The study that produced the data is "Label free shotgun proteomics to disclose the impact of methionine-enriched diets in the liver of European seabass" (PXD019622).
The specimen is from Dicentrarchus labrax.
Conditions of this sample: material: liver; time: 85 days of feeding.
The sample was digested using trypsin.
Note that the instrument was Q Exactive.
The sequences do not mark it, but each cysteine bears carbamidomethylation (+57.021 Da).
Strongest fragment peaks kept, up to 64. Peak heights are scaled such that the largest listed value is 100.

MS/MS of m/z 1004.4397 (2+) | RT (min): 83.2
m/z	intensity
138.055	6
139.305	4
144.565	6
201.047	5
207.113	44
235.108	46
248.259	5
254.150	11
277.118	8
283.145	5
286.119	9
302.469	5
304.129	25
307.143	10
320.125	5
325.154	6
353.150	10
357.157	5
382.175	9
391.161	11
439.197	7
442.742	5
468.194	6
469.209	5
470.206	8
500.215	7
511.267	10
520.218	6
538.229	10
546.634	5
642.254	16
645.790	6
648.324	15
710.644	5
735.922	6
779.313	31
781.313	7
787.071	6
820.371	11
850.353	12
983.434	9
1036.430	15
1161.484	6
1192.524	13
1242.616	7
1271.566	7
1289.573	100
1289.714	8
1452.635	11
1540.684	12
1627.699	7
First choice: AYFSSYPGVWAHGDYCK (near certain, 99%)
PTMs: only the fixed ones
Formula: C94H122N22O26S
Precursor error: +1.4 ppm
Share of listed intensity explained: 61%
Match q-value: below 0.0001
Protein match: Acetoacetyl-CoA synthetase (aacs, A0A8C4HZ94)
Organism: Dicentrarchus labrax
Precursor neutral mass: 2006.865 Da
Residues the ladder does not order: A1-Y2, G8-V9, G13-D14, C16-K17
Annotation:
1289.573	y(11)+
235.108	b(2)+
207.113	a(2)+
779.313	y(6)+
642.254	y(5)+
648.324	internal-PGVWAH
1036.430	y(8)+
1192.524	y(10)+
850.353	y(7)+
1452.635	y(12)+
254.150	internal-PGV
307.143	y(2)+
511.267	internal-PGVWA
538.229	b(5)-H2O+
382.175	b(3)+
470.206	y(3)+
1271.566	y(11)-H2O+
469.209	b(4)+